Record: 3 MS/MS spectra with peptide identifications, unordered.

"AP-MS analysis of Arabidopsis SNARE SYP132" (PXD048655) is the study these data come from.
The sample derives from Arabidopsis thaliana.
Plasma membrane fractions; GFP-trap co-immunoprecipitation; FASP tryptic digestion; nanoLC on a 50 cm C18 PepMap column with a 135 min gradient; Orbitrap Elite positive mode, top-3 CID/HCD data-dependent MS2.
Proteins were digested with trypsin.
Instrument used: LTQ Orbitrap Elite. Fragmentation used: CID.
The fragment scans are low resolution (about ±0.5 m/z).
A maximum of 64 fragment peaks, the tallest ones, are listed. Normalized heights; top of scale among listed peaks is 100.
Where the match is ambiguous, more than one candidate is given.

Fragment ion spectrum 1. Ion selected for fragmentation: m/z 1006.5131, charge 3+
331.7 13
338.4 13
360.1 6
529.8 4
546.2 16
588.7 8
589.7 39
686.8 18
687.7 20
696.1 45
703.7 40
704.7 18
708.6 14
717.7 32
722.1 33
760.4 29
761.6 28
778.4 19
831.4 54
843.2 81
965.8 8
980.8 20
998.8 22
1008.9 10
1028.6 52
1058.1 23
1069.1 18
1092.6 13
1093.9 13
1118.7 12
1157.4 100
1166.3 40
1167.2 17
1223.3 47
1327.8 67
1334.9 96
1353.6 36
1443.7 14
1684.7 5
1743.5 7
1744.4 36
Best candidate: [-17.0265]-QYLWLFEEHNVLEYLILAGDHLYR (90%)
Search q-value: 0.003
Order not shown by the fragments: Q1-L5, F6-E8, H9-V11, L12-E13, Y14-L17, H21-L22, Y23-R24
Ion assignments:
mz,ion
1157.4,y19-H2O++
843.2,b13++
831.4,y7
1166.3,y19++
703.7,y5
722.1,b11++
760.4,y6
687.7,b5
704.7,y5 13C
1092.6,b8
338.4,y2
588.7,y4
1684.7,b13

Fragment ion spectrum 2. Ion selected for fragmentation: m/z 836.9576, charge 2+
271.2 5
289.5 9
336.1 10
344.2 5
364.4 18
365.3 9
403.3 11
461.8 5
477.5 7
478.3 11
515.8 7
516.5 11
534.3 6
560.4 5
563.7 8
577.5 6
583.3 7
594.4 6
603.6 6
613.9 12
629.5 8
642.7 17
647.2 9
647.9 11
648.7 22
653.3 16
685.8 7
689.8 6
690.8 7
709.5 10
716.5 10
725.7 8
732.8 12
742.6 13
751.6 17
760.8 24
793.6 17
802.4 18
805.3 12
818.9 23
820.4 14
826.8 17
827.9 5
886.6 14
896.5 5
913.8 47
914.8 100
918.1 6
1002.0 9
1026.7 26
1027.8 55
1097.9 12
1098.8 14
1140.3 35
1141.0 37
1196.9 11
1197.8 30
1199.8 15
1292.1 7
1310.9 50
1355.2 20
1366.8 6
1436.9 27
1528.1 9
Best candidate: GDFTILLSHIVLGC[+57.0215]K (99%)
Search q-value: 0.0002
Order not shown by the fragments: G1-I5, G13-K15
Ion assignments:
mz,ion
913.8,y8
1026.7,y9
760.8,b7
364.4,y3
826.8,y7
742.6,b7-H2O
1097.9,b10
516.5,b5-H2O
1196.9,b11
403.3,b4-H2O
289.5,y2-H2O
629.5,b6-H2O
477.5,y4
1292.1,b12-H2O
534.3,b5
689.8,y6
827.9,y7 13C

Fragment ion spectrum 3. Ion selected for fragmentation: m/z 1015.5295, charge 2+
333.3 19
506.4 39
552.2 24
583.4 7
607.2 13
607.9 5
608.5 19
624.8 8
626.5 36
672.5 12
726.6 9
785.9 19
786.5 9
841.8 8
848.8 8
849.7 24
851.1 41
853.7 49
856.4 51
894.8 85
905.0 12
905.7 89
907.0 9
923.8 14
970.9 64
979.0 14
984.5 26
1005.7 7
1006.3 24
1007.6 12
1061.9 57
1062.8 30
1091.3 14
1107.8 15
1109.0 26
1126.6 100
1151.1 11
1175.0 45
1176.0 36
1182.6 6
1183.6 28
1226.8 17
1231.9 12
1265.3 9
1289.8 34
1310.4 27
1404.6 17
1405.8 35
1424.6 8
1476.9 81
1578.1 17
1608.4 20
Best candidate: AGDPITADDLGVGGALTVLM[+15.9949]K (90%)
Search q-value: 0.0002
Order not shown by the fragments: A1-A7, G11-V12, G14-L16, V18-K21
Ion assignments:
mz,ion
905.7,y9
1061.9,y11
856.4,b9
1175.0,y12
506.4,y4
626.5,b7
1176.0,y12 13C
1405.8,b16-H2O
1289.8,y13
1062.8,y11 13C
608.5,b7-H2O
1107.8,b12-H2O
607.2,y5
848.8,y8
1182.6,b13